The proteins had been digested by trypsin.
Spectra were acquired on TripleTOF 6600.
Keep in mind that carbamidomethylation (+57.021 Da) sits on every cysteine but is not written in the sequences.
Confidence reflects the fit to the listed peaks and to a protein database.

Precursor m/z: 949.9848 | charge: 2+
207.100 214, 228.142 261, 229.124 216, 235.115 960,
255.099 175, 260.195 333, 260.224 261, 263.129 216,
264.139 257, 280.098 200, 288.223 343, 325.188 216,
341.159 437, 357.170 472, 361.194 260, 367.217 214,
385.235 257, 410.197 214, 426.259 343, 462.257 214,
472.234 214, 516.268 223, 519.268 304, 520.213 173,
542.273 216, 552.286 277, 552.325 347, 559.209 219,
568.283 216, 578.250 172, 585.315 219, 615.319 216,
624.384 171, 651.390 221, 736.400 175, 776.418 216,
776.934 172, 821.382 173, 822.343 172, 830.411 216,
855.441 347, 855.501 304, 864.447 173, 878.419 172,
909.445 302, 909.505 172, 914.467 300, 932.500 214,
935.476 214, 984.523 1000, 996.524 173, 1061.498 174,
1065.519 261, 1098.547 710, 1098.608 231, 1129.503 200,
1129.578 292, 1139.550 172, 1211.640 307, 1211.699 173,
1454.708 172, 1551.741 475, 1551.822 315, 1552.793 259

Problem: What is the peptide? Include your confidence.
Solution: YAIPGWINEGFVEYIK
Reliability: confident
Next best: none

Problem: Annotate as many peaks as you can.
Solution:
235.12: b2
260.20: y2
341.16: int(PGW)
552.29: y4
651.39: y5
776.42: y13 2+
855.44: y7
984.52: y8
1098.55: y9
1211.64: y10
1454.71: y12
1551.82: y13

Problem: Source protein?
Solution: DUF642 domain-containing protein (COLO4_23985, A0A1R3IDP8), residues 54 to 69.

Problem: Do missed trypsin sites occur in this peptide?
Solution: Zero missed sites.